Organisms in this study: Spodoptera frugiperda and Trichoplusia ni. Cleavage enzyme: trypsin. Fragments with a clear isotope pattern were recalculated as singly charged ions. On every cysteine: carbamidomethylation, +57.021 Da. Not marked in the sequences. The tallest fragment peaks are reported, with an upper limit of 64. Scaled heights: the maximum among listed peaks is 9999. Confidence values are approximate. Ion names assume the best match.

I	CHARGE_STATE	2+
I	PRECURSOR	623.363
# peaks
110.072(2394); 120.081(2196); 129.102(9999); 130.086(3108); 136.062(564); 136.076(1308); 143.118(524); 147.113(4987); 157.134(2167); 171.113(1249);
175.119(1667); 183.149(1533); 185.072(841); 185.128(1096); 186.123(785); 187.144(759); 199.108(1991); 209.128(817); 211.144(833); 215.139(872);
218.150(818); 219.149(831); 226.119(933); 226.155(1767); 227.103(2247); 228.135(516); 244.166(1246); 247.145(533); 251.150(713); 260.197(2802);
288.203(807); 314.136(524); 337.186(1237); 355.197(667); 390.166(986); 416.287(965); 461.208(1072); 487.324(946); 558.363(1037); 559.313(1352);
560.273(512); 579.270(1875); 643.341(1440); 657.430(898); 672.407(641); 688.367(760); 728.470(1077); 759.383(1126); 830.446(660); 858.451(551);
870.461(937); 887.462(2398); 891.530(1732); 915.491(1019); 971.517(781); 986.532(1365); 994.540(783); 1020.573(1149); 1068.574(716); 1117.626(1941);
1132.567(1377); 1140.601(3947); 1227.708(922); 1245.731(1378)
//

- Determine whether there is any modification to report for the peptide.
  No, there is none to report.

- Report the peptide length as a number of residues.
  12 amino acid residues.

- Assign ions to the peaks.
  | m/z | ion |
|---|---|
| 147.113 | y1 |
| 260.197 | y2 |
| 416.287 | y4 |
| 487.324 | y5 |
| 558.363 | y6 |
| 657.430 | y7 |
| 728.470 | y8 |
| 891.530 | y9 |
| 1020.573 | y10 |
| 1117.626 | y11 |
| 559.313 | y11++ |
| 226.155 | b2 |
| 355.197 | b3 |
| 688.367 | b6 |
| 830.446 | b8 |
| 887.462 | b9 |
| 986.532 | b10 |
| 129.102 | y1-H2O |
| 130.086 | y1-NH3 |
| 209.128 | b2-NH3 |
| 337.186 | b3-H2O |
| 228.135 | int AGV |
| 390.166 | int PEY |
| 560.273 | int PEYAV |
| 136.076 | immonium Y |

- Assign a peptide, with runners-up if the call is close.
  KPEYAVAAGVLK
Certainty: firm, 99%

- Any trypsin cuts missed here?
  No.